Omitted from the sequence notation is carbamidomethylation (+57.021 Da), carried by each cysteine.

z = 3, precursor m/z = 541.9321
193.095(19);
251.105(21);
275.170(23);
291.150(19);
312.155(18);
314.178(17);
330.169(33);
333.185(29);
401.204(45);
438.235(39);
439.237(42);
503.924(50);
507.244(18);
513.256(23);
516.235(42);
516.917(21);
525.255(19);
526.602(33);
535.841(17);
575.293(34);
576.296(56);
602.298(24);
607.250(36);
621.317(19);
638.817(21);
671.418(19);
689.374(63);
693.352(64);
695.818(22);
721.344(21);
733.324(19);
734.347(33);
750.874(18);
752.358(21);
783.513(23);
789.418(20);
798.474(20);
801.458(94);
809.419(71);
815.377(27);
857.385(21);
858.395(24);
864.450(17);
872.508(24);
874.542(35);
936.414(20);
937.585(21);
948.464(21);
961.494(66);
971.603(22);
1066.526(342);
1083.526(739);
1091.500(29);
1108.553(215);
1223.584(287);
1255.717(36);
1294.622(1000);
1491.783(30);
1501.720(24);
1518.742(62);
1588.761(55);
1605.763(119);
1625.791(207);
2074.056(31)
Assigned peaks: y3 (275.170); b2-H2O (312.155); b2 (330.169); b3 (401.204); y4 (438.235); b4 (516.235); b8 2+ (525.255); y5 (575.293); y11-H2O 2+ (638.817); y7 (801.458); b7 (936.414); y8 (961.494); y9 (1108.553); y10 (1223.584); y11 (1294.622)
Top hit: DK(+86.04)ADFCIIHYAGK
Estimated probability: 90%
Modifications: hydroxyisobutyrylation on K2; Formula: C73H110N18O22S; Mass error: -1.1 ppm; Cleavages seen: 9 of 12; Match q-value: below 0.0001; Observed mass: 1622.774 Da; Stretches of unproven order: D1-K2, A11-K13

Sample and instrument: Source species: Mus musculus. Sample conditions: material: kidney. Proteolysis was carried out with trypsin. MS/MS acquired on timsTOF Pro. Fragment m/z values are singly charged equivalents where a charge could be assigned, and as recorded otherwise.